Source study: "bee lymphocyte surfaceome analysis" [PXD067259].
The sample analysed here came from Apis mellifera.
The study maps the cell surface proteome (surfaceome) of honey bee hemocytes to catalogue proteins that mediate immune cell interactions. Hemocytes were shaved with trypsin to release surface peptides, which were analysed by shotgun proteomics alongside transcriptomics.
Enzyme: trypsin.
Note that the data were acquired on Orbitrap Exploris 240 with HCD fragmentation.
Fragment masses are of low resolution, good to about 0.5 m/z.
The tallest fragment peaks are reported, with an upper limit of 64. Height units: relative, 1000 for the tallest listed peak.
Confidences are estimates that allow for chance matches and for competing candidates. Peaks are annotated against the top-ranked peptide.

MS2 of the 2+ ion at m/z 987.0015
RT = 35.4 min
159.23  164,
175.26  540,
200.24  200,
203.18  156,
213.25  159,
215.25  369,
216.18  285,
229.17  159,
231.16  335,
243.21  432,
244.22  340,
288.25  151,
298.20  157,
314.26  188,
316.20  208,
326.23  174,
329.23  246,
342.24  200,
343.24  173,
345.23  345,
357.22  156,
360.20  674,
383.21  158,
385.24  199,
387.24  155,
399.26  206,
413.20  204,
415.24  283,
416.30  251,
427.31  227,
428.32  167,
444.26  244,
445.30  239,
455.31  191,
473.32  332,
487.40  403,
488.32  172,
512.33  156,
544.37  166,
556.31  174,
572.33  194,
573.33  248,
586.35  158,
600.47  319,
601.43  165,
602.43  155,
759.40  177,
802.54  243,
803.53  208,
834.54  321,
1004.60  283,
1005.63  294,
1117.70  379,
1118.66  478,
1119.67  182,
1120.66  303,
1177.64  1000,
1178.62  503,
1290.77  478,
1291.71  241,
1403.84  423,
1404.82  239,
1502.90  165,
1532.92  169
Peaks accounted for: y1 at 175.26; a2 at 215.25; b2 at 243.21; y2 at 288.25; b3 at 314.26; y3-NH3 at 399.26; y3 at 416.30; y4 at 487.40; y4 isotope at 488.32; b5-NH3 at 512.33; y5 at 600.47; y5 isotope at 601.43; y7 at 802.54; y9 at 1004.60; y10 at 1117.70
First choice: IEAQSNNVLSDSDLAQLR (0.99)
Mods: none
Chemical formula: C81H137N25O32
Monoisotopic mass: 1971.9861 Da
Bonds covered: 10 of 17
From protein: Kinesin-like protein KIF2A isoform X1 (LOC409727, A0A7M7MKG3)
Measured neutral mass: 1971.988 Da
Residues whose order the peaks leave open: I1-E2, Q4-V8, S10-D11, S12-D13